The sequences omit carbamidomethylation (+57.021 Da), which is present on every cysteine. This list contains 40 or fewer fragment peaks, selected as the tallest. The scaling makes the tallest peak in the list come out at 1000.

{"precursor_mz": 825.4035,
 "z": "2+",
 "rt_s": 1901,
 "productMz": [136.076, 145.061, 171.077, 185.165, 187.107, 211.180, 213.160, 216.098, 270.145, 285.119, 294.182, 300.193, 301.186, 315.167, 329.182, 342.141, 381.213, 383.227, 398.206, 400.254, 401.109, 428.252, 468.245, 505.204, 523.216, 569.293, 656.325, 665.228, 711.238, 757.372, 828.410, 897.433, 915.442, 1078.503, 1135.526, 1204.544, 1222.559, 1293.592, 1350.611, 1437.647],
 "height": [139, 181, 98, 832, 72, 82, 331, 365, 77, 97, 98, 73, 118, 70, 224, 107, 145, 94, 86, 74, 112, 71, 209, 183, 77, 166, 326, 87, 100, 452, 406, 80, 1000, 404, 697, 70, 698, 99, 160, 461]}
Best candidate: LVSGASGYSATSTSSFK (0.99)
Modified residues: none; Formula: C71H112N18O27; Monoisotopic mass: 1648.7944 Da; Precursor error: -1.2 ppm; Explained intensity: 83%; Bond coverage: 14 of 16; From protein: Ceramide transfer protein (CERT1, Q9Y5P4); Protein positions: 136-152; Measured neutral mass: 1648.792 Da
Interpreted peaks:
- 294.182: y2
- 381.213: y3
- 468.245: y4
- 569.293: y5
- 656.325: y6
- 757.372: y7
- 828.410: y8
- 915.442: y9
- 1078.503: y10
- 1135.526: y11
- 1222.559: y12
- 1293.592: y13
- 1350.611: y14
- 1437.647: y15
- 213.160: b2
- 300.193: b3
- 428.252: b5
- 897.433: y9-H2O
- 1204.544: y12-H2O
- 185.165: a2
- 400.254: a5
- 145.061: int SG
- 187.107: int VS
- 216.098: int SGA
- 315.167: int VSGA
- 136.076: Y immonium

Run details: Organism(s): Homo sapiens. Fragmentation = HCD.